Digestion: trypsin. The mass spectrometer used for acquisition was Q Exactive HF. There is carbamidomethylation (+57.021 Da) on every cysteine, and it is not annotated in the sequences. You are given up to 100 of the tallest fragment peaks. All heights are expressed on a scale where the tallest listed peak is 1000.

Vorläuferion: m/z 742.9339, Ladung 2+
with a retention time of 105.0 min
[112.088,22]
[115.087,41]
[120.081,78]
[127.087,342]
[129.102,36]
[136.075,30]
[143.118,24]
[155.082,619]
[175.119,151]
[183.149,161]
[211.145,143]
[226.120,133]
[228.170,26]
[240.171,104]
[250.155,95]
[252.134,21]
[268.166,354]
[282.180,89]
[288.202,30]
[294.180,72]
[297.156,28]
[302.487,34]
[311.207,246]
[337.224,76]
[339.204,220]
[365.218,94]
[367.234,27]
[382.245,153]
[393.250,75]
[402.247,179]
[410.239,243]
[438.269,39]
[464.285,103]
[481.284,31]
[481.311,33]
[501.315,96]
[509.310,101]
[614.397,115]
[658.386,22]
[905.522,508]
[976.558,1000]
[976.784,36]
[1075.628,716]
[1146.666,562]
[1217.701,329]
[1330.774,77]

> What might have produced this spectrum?
GPLAAVAYQLVGGLR [secure]

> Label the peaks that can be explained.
{"112.088": "immonium R-NH3", "127.087": "a2", "136.075": "immonium Y", "155.082": "b2", "175.119": "y1", "183.149": "internal-PL-CO", "211.145": "internal-PL", "240.171": "a3", "250.155": "b3-H2O", "268.166": "b3", "282.180": "internal-PLA", "288.202": "y2", "311.207": "a4", "339.204": "b4", "382.245": "a5", "402.247": "y4", "410.239": "b5", "481.311": "a6", "501.315": "y5", "509.310": "b6", "614.397": "y6", "905.522": "y8", "976.558": "y9", "1075.628": "y10", "1146.666": "y11", "1217.701": "y12", "1330.774": "y13"}

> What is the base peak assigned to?
m/z 976.558, ion y9, the last 9 residues (AYQLVGGLR), charge 1+.